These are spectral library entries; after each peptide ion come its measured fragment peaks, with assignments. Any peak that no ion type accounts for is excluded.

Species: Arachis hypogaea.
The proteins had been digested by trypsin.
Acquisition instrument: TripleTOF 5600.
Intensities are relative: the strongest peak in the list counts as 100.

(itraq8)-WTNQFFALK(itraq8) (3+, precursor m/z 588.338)
451.311	100	y1
491.292	65	b1
574.323	14	b2-H2O
592.334	21	b2
635.436	20	y3
706.390	14	b3
782.496	17	y4
834.442	30	b4
981.508	10	b5
How sure: high, 99%

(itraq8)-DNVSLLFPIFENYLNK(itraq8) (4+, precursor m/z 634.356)
136.074	64	imm(Y)
420.233	76	b1
451.311	37	y1
506.282	17	a2
534.278	76	b2
548.326	18	y2-NH3
565.366	51	y2
605.355	14	a3
702.369	100	b4-H2O
815.451	11	b5-H2O
816.456	22	b5-NH3
833.481	43	b5
946.546	54	b6
955.562	10	y5
1093.634	34	b7
How sure: high, 99%

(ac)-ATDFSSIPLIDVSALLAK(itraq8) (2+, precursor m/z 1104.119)
312.117	38	b3-H2O
330.127	100	b3
439.263	18	int. PLID
459.180	23	b4-H2O
477.191	89	b4
538.329	20	int. PLIDV
546.220	41	b5-H2O
564.228	31	b5
633.258	27	b6-H2O
635.446	28	y3
651.276	17	b6
746.346	18	b7-H2O
748.532	18	y4
906.608	24	y6
1120.709	46	y8
1233.764	27	y9
1443.934	79	y11
How sure: high, 99%

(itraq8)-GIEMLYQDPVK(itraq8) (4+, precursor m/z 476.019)
102.055	6	imm(E)
104.051	7	imm(M)
136.074	83	imm(Y)
233.094	6	int. EM-CO
244.091	14	int. QD
261.090	5	int. EM
292.127	7	int. YQ
362.232	100	b1
407.155	16	int. YQD
447.320	20	a2
451.316	94	y1
576.357	12	a3
604.358	92	b3
647.438	5	y3
735.395	46	b4
762.461	5	y4
848.488	26	b5
1011.542	6	b6
How sure: high, 99%